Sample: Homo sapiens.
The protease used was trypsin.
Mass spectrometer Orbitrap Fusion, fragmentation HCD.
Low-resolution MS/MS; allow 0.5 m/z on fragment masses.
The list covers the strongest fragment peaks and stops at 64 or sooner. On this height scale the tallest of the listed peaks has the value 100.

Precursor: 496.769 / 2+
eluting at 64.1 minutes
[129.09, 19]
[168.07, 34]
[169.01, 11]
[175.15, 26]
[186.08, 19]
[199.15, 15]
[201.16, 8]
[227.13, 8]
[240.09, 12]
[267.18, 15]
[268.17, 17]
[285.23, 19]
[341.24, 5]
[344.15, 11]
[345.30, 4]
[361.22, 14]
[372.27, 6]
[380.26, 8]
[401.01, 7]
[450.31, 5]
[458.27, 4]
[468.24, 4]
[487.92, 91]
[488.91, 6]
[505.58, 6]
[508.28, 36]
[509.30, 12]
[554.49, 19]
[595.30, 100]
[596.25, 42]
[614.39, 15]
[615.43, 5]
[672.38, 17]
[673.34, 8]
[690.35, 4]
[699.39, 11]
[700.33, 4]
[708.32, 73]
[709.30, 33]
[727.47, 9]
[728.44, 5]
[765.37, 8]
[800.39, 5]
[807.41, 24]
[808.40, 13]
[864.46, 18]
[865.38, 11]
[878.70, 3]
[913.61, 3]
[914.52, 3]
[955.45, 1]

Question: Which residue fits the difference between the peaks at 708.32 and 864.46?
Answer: A gap of 156.14 fits arginine (R), residue mass 156.10.

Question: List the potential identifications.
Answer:
1) KRSLEGM(ox)R	99%

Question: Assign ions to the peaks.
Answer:
175.15 → y1
267.18 → b2-H2O
268.17 → b2-NH3
285.23 → b2
344.15 → a3
361.22 → y3-H2O
372.27 → b3
468.24 → b4-NH3
487.92 → parent-H2O²⁺
508.28 → y4
509.30 → y4 M+1
614.39 → b5
615.43 → b5 M+1
690.35 → y6-H2O
708.32 → y6
709.30 → y6 M+1
800.39 → b7-H2O
864.46 → y7
865.38 → y7 M+1

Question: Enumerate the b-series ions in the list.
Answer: b2, b3 and b5.

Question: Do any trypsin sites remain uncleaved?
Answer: Cleavage did not occur after K1 and R2; the total is 2.

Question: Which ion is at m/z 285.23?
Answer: The peak at m/z 285.23 belongs to b2, i.e. the first 2 residues (KR), charge 1+.

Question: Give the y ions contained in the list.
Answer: y1, y4, y6 and y7.